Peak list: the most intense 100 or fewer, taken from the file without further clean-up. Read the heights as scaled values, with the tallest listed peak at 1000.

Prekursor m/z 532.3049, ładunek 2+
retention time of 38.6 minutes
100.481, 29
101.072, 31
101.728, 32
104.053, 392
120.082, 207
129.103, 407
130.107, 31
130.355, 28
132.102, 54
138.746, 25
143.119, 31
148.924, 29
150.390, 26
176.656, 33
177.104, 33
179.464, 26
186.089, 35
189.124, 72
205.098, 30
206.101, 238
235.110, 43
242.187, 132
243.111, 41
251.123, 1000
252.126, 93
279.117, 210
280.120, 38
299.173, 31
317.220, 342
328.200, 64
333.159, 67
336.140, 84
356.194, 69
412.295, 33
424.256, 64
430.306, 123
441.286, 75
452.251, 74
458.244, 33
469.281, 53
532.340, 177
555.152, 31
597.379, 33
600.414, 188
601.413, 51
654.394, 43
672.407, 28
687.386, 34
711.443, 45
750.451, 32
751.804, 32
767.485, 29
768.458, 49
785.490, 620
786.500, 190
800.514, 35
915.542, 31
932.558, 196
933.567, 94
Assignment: MFGQGLLKGL
Conf.: 0.99
Modifications: none | Formula: C49H82N12O12S | Calculated mass: 1062.5896 Da | Precursor mass error: +5.3 ppm | Intensity explained: 72% | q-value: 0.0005 | Measured neutral mass: 1062.595 Da | Cleavage: one end was not made by the enzyme | Order not shown by the fragments: G5-L6
Labelled peaks:
  101.072 immonium Q
  104.053 immonium M
  120.082 immonium F
  132.102 y1
  177.104 FG-28 internal
  186.089 GQ internal
  189.124 y2
  205.098 FG internal
  242.187 LK internal
  243.111 GQG internal
  251.123 a2
  252.126 a2 isotope
  279.117 b2
  280.120 b2 isotope
  299.173 QGL internal
  317.220 y3
  333.159 FGQ internal
  336.140 b3
  356.194 GQGL internal
  412.295 y4-18
  430.306 y4
  458.244 b9-17^2
  600.414 y6
  601.413 y6 isotope
  711.443 y7-17
  768.458 y8-17
  785.490 y8
  786.500 y8 isotope
  915.542 y9-17
  932.558 y9
  933.567 y9 isotope

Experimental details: Organism of origin: Desulfofundulus sp. TPOSR. Sample conditions: strain: TPOSR (DSM 110707); genome: GCF_011393055.1; material: cells; treatment: methanol (20 mM) as electron donor; time: mid-exponential phase. Digestion was done with trypsin. Which instrument and fragmentation? Orbitrap Exploris 480 and HCD.